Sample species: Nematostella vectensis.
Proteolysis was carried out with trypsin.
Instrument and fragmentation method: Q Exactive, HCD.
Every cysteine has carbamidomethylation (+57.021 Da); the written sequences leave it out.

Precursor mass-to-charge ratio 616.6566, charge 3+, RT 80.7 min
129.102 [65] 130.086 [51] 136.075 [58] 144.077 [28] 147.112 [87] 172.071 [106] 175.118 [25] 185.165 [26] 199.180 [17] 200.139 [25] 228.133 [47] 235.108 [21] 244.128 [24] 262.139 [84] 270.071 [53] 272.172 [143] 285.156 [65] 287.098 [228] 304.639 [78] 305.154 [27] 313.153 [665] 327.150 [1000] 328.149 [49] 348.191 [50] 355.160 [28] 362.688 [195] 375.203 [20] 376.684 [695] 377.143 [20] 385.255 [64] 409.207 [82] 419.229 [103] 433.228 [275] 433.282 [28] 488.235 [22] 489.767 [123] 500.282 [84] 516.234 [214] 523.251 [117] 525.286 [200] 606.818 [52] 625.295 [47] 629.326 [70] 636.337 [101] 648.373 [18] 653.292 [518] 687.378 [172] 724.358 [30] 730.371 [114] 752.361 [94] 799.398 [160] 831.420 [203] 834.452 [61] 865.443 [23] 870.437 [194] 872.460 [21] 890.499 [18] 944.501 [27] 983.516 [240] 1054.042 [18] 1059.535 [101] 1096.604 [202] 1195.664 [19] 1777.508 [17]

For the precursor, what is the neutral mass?
Using (m/z − 1.00728) × 3, the mass is 1846.948 Da.

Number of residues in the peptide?
Its length is 15 residues.

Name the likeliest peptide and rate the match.
1. RACQHVILAYLNFDK: 99%

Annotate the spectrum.
147.11 y1 | 262.14 y2 | 409.21 y3 | 523.25 y4 | 636.34 y5 | 799.40 y6 | 870.44 y7 | 983.52 y8 | 1096.60 y9 | 1195.66 y10 | 516.23 b4 | 653.29 b5 | 327.15 b5^2+ | 752.36 b6 | 376.68 b6^2+ | 865.44 b7 | 433.23 b7^2+ | 489.77 b8^2+ | 525.29 b9^2+ | 606.82 b10^2+ | 129.10 y1-18 | 130.09 y1-17 | 244.13 y2-18 | 625.30 a5 | 200.14 internal LN-28 | 228.13 internal LN | 235.11 internal AY | 348.19 internal LAY | 375.20 internal LNF | 377.14 internal NFD | 136.08 Y immonium

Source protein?
Vitellogenin (NEMVEDRAFT_v1g205229, A7S177), residues 576 to 590.

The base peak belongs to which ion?
The ion b5^2+ gives the peak at m/z 327.150; it corresponds to the first 5 residues (RACQH), charge 2+.